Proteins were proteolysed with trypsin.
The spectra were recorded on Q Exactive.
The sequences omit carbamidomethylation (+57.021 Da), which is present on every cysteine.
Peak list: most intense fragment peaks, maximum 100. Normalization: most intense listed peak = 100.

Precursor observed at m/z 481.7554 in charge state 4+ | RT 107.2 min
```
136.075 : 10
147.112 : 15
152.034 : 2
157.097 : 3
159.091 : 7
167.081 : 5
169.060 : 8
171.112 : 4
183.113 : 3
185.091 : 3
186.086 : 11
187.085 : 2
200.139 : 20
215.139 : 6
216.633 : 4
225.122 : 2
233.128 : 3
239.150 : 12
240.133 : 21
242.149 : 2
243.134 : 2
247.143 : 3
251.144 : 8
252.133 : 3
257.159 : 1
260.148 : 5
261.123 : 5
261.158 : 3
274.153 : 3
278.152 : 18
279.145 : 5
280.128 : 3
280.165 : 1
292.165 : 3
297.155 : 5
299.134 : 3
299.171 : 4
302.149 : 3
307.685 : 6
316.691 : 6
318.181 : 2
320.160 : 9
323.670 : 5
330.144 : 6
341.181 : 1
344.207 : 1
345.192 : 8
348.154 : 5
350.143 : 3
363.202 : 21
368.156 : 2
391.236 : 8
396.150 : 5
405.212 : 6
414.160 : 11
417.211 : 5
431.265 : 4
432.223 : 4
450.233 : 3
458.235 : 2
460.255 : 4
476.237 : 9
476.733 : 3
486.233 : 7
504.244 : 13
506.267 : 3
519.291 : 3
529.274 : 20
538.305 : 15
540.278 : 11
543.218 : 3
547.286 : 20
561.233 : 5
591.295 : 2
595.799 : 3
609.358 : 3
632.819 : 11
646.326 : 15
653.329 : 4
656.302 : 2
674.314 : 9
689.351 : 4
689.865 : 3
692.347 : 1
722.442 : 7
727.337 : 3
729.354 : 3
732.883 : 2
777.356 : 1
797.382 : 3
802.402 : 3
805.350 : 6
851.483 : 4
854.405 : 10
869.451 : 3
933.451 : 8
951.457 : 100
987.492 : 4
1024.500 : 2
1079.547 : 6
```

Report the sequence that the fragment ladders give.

The precursor ion (m/z 481.7554, charge 4+) has a neutral mass of 1922.992 Da.

y ladder, read from the C-terminal end, beginning with water plus a proton (19.018):
y1 147.112: +128.094 = K
y2 278.152: +131.040 = M
y3 391.236: +113.084 = L/I
y4 538.305: +147.069 = F
y5 653.329: +115.024 = D
y7 797.382: +144.053 = a gap, perhaps G + S
y8 854.405: +57.023 = G
y9 951.457: +97.052 = P
y10 1079.547: +128.090 = K
Delta mass, final y ion to intact peptide (MH+): 844.45 = a gap of unknown composition

b ladder, read from the N-terminal end, beginning with a proton (1.007):
b2 200.139: +199.132 = a gap, perhaps A + K
b3 363.202: +163.063 = Y
b4 460.255: +97.053 = P
b5 547.286: +87.031 = S

Across the two ladders, b 547.286 to the complement of y 1079.547: 298.17 = a gap of unknown composition

These steps get as far as [199.132 Da]YPS[298.17 Da]KPG[144.053 Da]DFLMK, leaving the gaps open. Mass does not tell L from I, so L stands for either.

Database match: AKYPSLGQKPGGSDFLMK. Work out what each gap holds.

The gap of 199.132 is AK, calculated 199.132.
The gap of 298.17 is LGQ, calculated 298.164.
The gap of 144.053 is GS, calculated 144.053.
The whole peptide comes to 1922.992 Da, against 1922.992 measured.

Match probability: 99%
Fragment annotation: [(136.075, "immonium Y"), (147.112, "y1"), (157.097, "int(PS-CO)"), (167.081, "int(PS-H2O)"), (171.112, "int(LG)"), (183.113, "b2-NH3"), (185.091, "int(PS)"), (186.086, "int(GQ)"), (200.139, "b2"), (257.159, "int(QK)"), (261.123, "y2-NH3"), (261.158, "int(FL)"), (278.152, "y2"), (292.165, "int(KY)"), (299.134, "int(PGGS)"), (299.171, "int(LGQ)"), (330.144, "int(YPS-H2O)"), (345.192, "b3-H2O"), (348.154, "int(YPS)"), (363.202, "b3"), (391.236, "y3"), (414.160, "int(PGGSD)"), (460.255, "b4"), (476.237, "y9++"), (519.291, "a5"), (529.274, "b5-H2O"), (538.305, "y4"), (540.278, "y10++"), (547.286, "b5"), (595.799, "y11-NH3++"), (632.819, "y12++"), (653.329, "y5"), (732.883, "y14++"), (797.382, "y7"), (854.405, "y8"), (933.451, "y9-H2O"), (951.457, "y9"), (1079.547, "y10")]